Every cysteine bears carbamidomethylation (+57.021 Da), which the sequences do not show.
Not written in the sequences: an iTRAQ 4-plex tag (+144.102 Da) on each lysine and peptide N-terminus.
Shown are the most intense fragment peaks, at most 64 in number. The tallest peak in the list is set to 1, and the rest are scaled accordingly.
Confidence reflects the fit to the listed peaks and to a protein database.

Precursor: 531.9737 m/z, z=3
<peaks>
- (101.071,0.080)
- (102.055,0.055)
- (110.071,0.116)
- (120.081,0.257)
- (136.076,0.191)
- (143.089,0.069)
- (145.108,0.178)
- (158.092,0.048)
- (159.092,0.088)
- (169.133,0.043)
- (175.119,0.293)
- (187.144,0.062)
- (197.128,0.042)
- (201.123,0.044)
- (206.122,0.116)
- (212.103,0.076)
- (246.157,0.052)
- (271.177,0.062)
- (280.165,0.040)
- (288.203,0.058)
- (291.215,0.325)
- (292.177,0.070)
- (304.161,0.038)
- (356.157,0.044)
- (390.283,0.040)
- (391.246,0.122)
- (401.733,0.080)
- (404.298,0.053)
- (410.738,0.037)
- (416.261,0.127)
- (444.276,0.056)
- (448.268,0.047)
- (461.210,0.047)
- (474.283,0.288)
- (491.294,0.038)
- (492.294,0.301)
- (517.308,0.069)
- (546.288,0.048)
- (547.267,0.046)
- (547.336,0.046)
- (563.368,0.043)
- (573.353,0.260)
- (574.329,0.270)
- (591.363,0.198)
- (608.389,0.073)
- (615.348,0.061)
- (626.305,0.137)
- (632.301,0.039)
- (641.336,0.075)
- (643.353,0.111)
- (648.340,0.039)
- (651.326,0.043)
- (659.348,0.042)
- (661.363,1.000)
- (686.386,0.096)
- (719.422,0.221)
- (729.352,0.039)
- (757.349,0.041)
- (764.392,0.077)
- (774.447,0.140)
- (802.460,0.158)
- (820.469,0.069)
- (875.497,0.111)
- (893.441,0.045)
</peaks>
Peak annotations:
- 175.119: y1 +R
- 288.203: y2 +L
- 416.261: y4 +GA
- 517.308: y5 +T
- 574.329: y6 +G
- 661.363: y7 +S
- 774.447: y8 +I
- 875.497: y9 +T
- 292.177: b1 +F
- 391.246: b2 +V
- 492.294: b3 +T
- 591.363: b4 +V
- 719.422: b5 +Q
- 820.469: b6 +T
- 158.092: y1-NH3
- 271.177: y2-NH3
- 643.353: y7-H2O
- 474.283: b3-H2O
- 573.353: b4-H2O
- 802.460: b6-H2O
- 563.368: a4
- 201.123: int. VT
- 101.071: imm Q
- 120.081: imm F
- 145.108: tag ion
Proposed peptide: FVTVQTISGTGALR
Estimated confidence: secure, 99%
PTMs: only the fixed ones; Molecular formula: C68[13C]3H120N19[15N]O21; Explained intensity: 63%; From protein: Aspartate aminotransferase, mitochondrial (Got2, P05202); Taxon: Mus musculus; Precursor neutral mass: 1592.899 Da; Order not shown by the fragments: G11-A12

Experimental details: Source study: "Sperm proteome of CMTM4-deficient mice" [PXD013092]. Sample source (organism): Mus musculus. The sample: material: sperm; itraq mix: Cmtm4 knockout and wild type. Proteolysis was carried out with trypsin. Spectra from Q Exactive.